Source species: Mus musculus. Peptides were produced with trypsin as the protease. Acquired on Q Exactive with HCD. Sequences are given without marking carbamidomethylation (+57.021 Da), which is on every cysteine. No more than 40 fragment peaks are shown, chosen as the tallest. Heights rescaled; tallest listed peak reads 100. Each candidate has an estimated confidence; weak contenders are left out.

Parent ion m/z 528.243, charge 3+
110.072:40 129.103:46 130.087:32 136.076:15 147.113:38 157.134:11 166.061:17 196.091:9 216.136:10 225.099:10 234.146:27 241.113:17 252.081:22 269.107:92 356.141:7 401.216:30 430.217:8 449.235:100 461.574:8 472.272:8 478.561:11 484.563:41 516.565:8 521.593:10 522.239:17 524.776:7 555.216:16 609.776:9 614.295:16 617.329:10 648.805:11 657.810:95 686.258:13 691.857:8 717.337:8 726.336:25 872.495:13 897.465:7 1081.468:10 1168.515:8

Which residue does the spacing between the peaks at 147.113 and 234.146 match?
Gap: 87.033 | Match: serine (S) | Residue mass: 87.032

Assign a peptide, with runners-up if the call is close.
MHSSQDFRQTMSK (secure, 99%)

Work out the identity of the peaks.
147.113,y1
234.146,y2
897.465,y7
449.235,y7 2+
614.295,y10 2+
657.810,y11 2+
726.336,y12 2+
484.563,y12 3+
269.107,b2
356.141,b3
686.258,b6
609.776,b10 2+
129.103,y1-H2O
130.087,y1-NH3
216.136,y2-H2O
648.805,y11-H2O 2+
717.337,y12-H2O 2+
241.113,a2
522.239,prec-H2O 3+
225.099,internal HS
110.072,imm(H)